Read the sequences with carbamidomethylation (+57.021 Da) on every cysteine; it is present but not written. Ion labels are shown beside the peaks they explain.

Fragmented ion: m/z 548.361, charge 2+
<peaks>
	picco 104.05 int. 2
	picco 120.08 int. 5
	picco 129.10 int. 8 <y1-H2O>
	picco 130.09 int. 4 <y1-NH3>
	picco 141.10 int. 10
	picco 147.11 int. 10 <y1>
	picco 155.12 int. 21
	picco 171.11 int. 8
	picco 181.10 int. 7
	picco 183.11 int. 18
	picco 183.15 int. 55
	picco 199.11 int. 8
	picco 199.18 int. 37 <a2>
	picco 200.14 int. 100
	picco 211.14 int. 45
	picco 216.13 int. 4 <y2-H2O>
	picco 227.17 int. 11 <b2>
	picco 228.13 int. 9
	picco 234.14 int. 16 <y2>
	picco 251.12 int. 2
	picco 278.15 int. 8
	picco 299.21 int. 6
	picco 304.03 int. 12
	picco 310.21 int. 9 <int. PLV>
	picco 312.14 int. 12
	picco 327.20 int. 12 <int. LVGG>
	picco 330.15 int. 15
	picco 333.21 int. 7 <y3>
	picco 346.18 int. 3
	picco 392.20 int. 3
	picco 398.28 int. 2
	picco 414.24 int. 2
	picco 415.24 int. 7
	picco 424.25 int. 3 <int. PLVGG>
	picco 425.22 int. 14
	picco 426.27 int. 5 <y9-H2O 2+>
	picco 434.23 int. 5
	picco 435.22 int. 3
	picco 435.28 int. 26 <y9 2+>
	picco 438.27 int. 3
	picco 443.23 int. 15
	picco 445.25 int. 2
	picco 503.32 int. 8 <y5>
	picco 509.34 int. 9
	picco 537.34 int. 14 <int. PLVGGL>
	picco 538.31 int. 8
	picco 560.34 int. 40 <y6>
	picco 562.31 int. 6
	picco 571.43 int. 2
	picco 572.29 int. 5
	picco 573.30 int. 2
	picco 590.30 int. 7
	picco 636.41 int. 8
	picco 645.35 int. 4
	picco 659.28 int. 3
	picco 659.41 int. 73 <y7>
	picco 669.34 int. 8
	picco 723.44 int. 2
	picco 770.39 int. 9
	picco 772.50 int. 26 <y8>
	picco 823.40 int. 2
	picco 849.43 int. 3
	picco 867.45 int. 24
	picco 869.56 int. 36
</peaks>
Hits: {"ILPLVGGLVSK": "99%"}
Modifications: none; Chemical formula: C52H94N12O13; Calculated mass: 1094.7063 Da; Explained intensity: 37%; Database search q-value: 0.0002; Residues whose order the peaks leave open: G7-L8
Further peaks fit a co-eluting peptide: NIPTMLFMK [z=2] - b2 228.13, y2 278.15, y3 425.22, y4 538.31, y5 669.34, y7 867.45

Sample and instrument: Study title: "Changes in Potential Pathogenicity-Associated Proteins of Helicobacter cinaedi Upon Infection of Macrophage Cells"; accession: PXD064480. The sample is from Helicobacter cinaedi CCUG 18818 = ATCC BAA-847. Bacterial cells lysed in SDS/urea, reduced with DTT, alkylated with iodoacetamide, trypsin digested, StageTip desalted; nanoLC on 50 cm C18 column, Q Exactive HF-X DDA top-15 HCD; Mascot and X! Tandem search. Experimental condition: strain: ATCC BAA-847. The protease used was trypsin.